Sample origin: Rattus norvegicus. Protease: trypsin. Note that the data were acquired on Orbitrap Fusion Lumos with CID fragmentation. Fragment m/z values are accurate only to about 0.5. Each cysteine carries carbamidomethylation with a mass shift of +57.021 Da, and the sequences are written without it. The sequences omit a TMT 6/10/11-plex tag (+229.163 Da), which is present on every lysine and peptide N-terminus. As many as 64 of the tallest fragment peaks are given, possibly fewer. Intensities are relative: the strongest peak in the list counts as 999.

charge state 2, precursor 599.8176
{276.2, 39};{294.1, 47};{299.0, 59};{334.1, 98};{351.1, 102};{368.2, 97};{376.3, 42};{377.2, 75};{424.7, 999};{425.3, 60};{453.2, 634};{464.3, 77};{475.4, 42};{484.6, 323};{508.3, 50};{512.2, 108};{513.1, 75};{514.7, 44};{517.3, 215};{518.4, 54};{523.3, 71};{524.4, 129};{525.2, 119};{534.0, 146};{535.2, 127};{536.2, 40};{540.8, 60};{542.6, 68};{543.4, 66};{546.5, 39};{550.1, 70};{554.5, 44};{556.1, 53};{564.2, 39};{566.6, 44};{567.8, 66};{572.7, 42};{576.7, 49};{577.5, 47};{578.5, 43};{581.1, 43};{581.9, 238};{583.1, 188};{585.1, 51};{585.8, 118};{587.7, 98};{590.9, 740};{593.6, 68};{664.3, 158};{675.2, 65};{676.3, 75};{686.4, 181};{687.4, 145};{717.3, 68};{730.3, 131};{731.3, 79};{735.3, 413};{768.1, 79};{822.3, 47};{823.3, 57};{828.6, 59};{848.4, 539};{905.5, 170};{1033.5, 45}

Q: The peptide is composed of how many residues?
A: Its length is 9 residues.

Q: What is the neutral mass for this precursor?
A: The m/z less the proton mass (1.00728), all multiplied by 2, is 1197.621 Da.

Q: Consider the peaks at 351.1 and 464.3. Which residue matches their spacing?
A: Peak-to-peak difference 113.2; matches leucine or isoleucine (L/I), residue mass 113.1.

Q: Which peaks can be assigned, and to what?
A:
294.1 → y2
351.1 → y3
464.3 → y4
735.3 → b5
848.4 → b6
905.5 → b7
1033.5 → b8
276.2 → y2-H2O
334.1 → y3-NH3
517.3 → b3-H2O
717.3 → b5-H2O
535.2 → y5 or b3
664.3 → y6 or b4
590.9 → prec-H2O^2
518.4 → b3-H2O M+1

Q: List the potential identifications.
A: AAYEALGQF - confident

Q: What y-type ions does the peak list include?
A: y2, y3 and y4.

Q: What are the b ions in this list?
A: b5, b6, b7 and b8.